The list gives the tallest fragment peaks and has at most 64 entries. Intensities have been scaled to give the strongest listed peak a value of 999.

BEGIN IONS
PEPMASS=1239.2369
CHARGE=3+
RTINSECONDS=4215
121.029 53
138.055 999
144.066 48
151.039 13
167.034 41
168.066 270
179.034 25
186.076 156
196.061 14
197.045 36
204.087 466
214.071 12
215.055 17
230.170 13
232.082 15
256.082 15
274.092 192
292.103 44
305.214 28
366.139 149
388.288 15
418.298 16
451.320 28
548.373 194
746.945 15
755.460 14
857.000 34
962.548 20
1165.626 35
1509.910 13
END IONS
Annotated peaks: 451.320 y1+ | 548.373 y2+ | 418.298 b1+ | 962.548 b6+ | 138.055 oxonium HexNAc fragment | 144.066 oxonium HexNAc fragment | 168.066 oxonium HexNAc-2H2O | 186.076 oxonium HexNAc-H2O | 204.087 oxonium HexNAc | 274.092 oxonium NeuAc-H2O | 292.103 oxonium NeuAc | 366.139 oxonium HexHexNAc | 755.460 Y0++ | 857.000 Y1++ | 1509.910 Y0+ | 305.214 tag ion
Plausible peptides:
#1 [TMTpro]-LN[Glycan:HexNAc4Hex5NeuAc2]LTTDPK[TMTpro] at M+1 | 90%
Molecular formula: C139[13C]14H254N18[15N]4O81
Monoisotopic mass: 3713.6784 Da
Matched intensity: 89%
Backbone bonds with an ion: 3 of 7
Observed mass: 3714.689 Da (M+1 peak)
Residues whose order the peaks leave open: N2-D6

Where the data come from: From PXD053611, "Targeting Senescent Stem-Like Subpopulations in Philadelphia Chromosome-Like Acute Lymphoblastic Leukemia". The sample is from Mus musculus. Sample conditions: run type: fraction series; material: leukemia cells from xenograft; health: CRLF2-rearranged Ph-like B-cell acute lymphoblastic leukemia; treatment: ruxolitinib in vivo; extract: TiO2 phosphopeptide enrichment; mixed channels: ruxolitinib 0, 3, 7, 28, 56 days in two xenograft models; fraction: 14. Proteins were cut into peptides with trypsin. The mass spectrometer used was Q Exactive HF, with HCD as the fragmentation method.